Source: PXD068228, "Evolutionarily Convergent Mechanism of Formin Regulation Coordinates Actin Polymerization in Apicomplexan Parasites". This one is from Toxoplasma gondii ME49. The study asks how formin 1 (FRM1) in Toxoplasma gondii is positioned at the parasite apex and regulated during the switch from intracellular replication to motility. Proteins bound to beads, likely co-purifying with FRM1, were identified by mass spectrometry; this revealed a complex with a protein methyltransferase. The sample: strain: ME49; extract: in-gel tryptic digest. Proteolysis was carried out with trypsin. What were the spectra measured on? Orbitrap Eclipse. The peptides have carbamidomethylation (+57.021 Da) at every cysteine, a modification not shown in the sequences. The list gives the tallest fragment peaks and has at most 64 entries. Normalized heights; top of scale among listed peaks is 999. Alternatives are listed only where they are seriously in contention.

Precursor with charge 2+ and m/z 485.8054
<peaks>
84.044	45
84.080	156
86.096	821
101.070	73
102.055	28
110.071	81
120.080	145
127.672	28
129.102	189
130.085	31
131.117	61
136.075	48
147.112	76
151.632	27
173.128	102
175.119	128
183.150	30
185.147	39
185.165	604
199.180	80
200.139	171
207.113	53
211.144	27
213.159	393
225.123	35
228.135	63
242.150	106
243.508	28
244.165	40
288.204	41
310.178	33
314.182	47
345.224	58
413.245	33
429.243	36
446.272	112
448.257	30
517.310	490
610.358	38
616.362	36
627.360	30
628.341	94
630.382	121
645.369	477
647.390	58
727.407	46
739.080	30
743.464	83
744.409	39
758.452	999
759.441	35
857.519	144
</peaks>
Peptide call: LVLQATGLR, high
Mods: none
Formula: C43H79N13O12
Intensity explained: 69%
Cleavages seen: 8 of 8
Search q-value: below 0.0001
Taxon: Toxoplasma gondii
Neutral mass: 969.596 Da
Order not shown by the fragments: none
Peak annotations: 84.044 imm(Q-NH3), 86.096 imm(L/I), 101.070 imm(Q), 175.119 y1, 185.165 a2, 213.159 b2, 242.150 int. LQ, 288.204 y2, 314.182 y6-H2O++, 345.224 y3, 429.243 y4-NH3, 446.272 y4, 517.310 y5, 627.360 y6-H2O, 628.341 y6-NH3, 645.369 y6, 758.452 y7, 857.519 y8